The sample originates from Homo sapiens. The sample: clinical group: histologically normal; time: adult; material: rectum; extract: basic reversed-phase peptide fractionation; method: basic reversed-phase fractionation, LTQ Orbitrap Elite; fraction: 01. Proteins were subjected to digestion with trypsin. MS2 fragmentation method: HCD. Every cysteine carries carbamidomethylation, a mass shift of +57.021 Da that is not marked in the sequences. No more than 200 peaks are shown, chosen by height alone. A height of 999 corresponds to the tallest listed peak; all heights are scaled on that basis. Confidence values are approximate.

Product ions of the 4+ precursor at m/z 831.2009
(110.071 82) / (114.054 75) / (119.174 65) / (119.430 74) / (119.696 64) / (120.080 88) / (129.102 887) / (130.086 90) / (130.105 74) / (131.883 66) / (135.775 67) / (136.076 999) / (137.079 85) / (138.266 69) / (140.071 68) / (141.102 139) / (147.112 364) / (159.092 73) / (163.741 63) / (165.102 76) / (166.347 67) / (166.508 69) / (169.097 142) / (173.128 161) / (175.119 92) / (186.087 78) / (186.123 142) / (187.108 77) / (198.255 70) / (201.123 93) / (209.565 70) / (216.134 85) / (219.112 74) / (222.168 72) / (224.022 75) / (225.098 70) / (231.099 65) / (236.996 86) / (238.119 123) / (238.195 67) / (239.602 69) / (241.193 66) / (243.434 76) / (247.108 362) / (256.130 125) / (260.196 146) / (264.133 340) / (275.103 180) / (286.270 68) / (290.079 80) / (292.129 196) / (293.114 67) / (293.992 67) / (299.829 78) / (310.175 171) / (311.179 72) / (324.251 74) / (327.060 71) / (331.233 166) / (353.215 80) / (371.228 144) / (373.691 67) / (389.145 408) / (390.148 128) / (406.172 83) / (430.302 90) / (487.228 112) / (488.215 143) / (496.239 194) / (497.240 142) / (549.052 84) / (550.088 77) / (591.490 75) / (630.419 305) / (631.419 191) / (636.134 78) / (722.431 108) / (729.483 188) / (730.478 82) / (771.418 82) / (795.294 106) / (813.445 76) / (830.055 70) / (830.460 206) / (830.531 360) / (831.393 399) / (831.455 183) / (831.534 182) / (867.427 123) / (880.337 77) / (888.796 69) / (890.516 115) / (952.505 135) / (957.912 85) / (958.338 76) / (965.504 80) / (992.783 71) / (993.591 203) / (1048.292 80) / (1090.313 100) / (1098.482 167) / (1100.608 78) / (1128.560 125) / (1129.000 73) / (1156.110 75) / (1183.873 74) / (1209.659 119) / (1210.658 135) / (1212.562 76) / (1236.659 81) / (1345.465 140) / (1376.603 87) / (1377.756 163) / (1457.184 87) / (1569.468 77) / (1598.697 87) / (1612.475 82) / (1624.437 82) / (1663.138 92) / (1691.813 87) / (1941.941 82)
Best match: QYNVGPSVSKYPLRNLQPASEYTVSLVAIK (prob. 90%)
Modified residues: none
Molecular formula: C151H241N39O45
Theoretical neutral mass: 3320.7769 Da
Mass error: -0.7 ppm
Matched intensity: 41%
Protein: Fibronectin (FN1, P02751)
Protein's organism: Homo sapiens
Observed mass: 3320.774 Da
Order not fixed by the main ion series: Q1-Y2, V4-Q17, P18-A19, S20-E21, Y22-T23, S25-L26
Ion assignments: y1-H2O at 129.102, y1-NH3 at 130.086, y1-H2O+i at 130.105, immonium Y at 136.076, immonium Y+i at 137.079, y1 at 147.112, int PAS-H2O at 238.119, int PAS at 256.130, y2 at 260.196, a2 at 264.133, b2-NH3 at 275.103, b2 at 292.129, y3 at 331.233, int SLVA at 371.228, b3-NH3 at 389.145, b3-NH3+i at 390.148, b3 at 406.172, y4 at 430.302, b4-H2O at 487.228, b4-NH3 at 488.215, y6 at 630.419, y6+i at 631.419, int PLRNLQ at 722.431, y7 at 729.483, y9 at 993.591, b21-H2O²⁺ at 1156.110, y11 at 1209.659, y11+i at 1210.658, y13 at 1377.756